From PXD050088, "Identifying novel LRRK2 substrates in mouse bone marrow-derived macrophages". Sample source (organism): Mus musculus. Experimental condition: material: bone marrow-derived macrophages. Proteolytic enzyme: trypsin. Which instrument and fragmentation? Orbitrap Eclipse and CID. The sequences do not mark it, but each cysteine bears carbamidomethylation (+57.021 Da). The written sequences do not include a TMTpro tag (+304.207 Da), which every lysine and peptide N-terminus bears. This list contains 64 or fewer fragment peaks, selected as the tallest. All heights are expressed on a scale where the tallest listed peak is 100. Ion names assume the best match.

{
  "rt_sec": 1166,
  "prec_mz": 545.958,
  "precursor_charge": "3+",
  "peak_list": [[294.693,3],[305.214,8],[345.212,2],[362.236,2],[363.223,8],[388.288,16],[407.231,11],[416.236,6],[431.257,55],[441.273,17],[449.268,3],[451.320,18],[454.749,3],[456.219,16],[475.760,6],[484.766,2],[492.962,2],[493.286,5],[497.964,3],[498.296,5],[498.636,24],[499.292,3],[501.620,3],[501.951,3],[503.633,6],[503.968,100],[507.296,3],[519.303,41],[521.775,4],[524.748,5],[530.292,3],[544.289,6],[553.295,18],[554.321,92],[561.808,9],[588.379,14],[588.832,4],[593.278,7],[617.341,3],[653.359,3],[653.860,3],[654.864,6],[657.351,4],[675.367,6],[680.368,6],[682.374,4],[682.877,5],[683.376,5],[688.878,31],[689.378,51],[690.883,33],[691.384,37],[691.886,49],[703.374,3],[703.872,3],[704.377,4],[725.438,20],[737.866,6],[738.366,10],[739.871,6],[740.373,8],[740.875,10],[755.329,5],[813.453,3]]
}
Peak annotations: 451.320 (y1), 588.379 (y2), 294.693 (y2++), 725.438 (y3), 363.223 (y3++), 441.273 (y4++), 554.321 (y6++), 362.236 (b1), 755.329 (b4), 456.219 (b5++), 524.748 (b6++), 593.278 (b7++), 588.832 (y7-H3PO4++), 431.257 (b2-H3PO4), 657.351 (b4-H3PO4), 813.453 (b5-H3PO4), 407.231 (b5-H3PO4++), 475.760 (b6-H3PO4++), 544.289 (b7-H3PO4++), 305.214 (intact tag)
Candidate: GS(+79.97)PERHHK
Certainty: 0.99
Formula: C55[13C]14H113N18[15N]4O21P; Backbone bonds with an ion: 6 of 7; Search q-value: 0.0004; Protein match: Phostensin (Ppp1r18, Q8BQ30); Protein positions: 509-516; Species: Mus musculus